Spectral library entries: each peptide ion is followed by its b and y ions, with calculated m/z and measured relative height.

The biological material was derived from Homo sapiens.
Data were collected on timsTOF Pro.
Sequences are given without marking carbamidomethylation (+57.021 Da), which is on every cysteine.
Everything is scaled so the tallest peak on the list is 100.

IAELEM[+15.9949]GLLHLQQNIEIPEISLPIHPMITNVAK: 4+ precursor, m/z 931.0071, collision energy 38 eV
505.776	100 = y_9^2+
924.980	74 = b_16^2+
880.492	66 = y_16^2+
610.845	65 = y_11^2+
1058.098	42 = y_19^2+
803.917	38 = b_14^2+
860.459	36 = b_15^2+
981.522	35 = b_17^2+
873.439	32 = b_8
710.903	27 = y_13^2+
760.355	22 = b_7
703.333	21 = b_6
873.486	10 = y_8
831.966	5 = y_15^2+

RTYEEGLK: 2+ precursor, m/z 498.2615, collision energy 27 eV
736.326	100 = b_6
849.410	81 = b_7
679.305	81 = b_5
317.218	73 = y_3
839.415	70 = y_7
260.197	59 = y_2
258.156	58 = b_2
550.262	54 = b_4
738.367	38 = y_6
421.219	37 = b_3
446.261	17 = y_4

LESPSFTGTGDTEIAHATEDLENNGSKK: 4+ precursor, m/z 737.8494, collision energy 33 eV
324.177	100 = y_6^2+
1144.536	88 = y_22^2+
1014.977	77 = y_19^2+
757.366	75 = y_14^2+
661.319	66 = b_6
986.466	62 = y_18^2+
653.318	58 = y_12^2+
1065.501	58 = y_20^2+
928.953	57 = y_17^2+
721.847	56 = y_13^2+
819.388	54 = b_8
822.381	54 = b_16^2+
445.241	53 = y_8^2+
1030.458	53 = b_20^2+
330.166	52 = b_3
1261.586	49 = y_24^2+
533.304	48 = y_5
813.908	47 = y_15^2+
920.436	46 = b_9
647.347	45 = y_6
419.261	42 = y_4
1322.575	40 = b_13
762.367	39 = b_7
1094.012	38 = y_21^2+
514.251	36 = b_5
1234.591	34 = y_11
878.429	31 = y_16^2+
1218.070	31 = y_23^2+
776.390	22 = y_7
1004.501	5 = y_9

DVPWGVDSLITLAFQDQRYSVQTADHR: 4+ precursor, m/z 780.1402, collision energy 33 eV
727.348	100 = y_6
802.382	67 = y_13^2+
875.916	60 = y_14^2+
1310.656	59 = y_23^2+
1131.585	50 = y_19^2+
969.468	50 = b_9
538.760	46 = y_9^2+
913.449	45 = y_8
1018.501	42 = y_17^2+
555.256	38 = b_5
738.353	35 = y_12^2+
599.290	34 = y_5
911.435	24 = y_15^2+

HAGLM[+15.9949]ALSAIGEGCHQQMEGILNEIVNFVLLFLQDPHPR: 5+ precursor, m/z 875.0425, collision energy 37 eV
597.281	100 = b_6
506.283	93 = y_4
741.417	72 = y_12^2+
434.721	71 = b_9^2+
749.369	65 = y_6
1019.451	58 = b_19^2+
847.972	58 = y_14^2+
1026.057	55 = y_17^2+
1082.599	53 = y_18^2+
798.438	52 = y_13^2+
969.036	50 = y_16^2+
355.686	48 = b_7^2+
825.380	47 = b_16^2+
263.626	45 = b_5^2+
904.515	45 = y_15^2+
621.310	44 = y_5
667.883	42 = y_11^2+
1282.588	42 = b_24^2+
379.209	41 = b_4
889.409	41 = b_17^2+
399.202	40 = b_8^2+
1038.540	38 = b_11
692.821	38 = b_14^2+
299.144	37 = b_6^2+
561.806	34 = y_9^2+
584.295	33 = b_12^2+
1009.521	33 = y_8
505.264	32 = y_8^2+
981.519	31 = b_10
526.244	29 = b_5
1047.961	29 = b_20^2+
519.774	28 = b_11^2+
710.365	28 = b_7
1235.690	26 = y_10
431.730	25 = y_7^2+
618.348	24 = y_10^2+
862.453	24 = y_7
409.231	24 = y_3
1218.067	22 = b_23^2+
868.435	21 = b_9
1104.503	20 = b_21^2+
1122.605	17 = y_9
797.397	14 = b_8

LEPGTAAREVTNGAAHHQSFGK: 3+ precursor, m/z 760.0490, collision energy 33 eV
819.908	100 = y_15^2+
1039.507	84 = y_10
941.469	83 = y_18^2+
856.927	67 = b_17^2+
925.474	56 = b_9
640.330	50 = b_7
969.980	47 = y_19^2+
1018.506	46 = y_20^2+
855.427	42 = y_16^2+
840.411	36 = y_7
1296.654	32 = b_13
982.485	30 = y_9
964.472	21 = b_19^2+

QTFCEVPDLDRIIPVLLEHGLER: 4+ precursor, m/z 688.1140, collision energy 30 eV
944.536	100 = y_16^2+
581.833	80 = y_10^2+
377.182	77 = b_3
681.311	71 = b_11^2+
892.456	66 = b_15^2+
427.230	60 = y_7^2+
887.023	59 = y_15^2+
1042.597	57 = y_18^2+
853.453	57 = y_7
977.403	49 = b_8
537.213	46 = b_4
1065.605	46 = y_9
611.326	45 = y_5
993.063	44 = y_17^2+
765.324	42 = b_6
474.267	40 = y_4
966.537	32 = y_8
740.369	29 = y_6
1107.118	28 = y_19^2+
1162.658	13 = y_10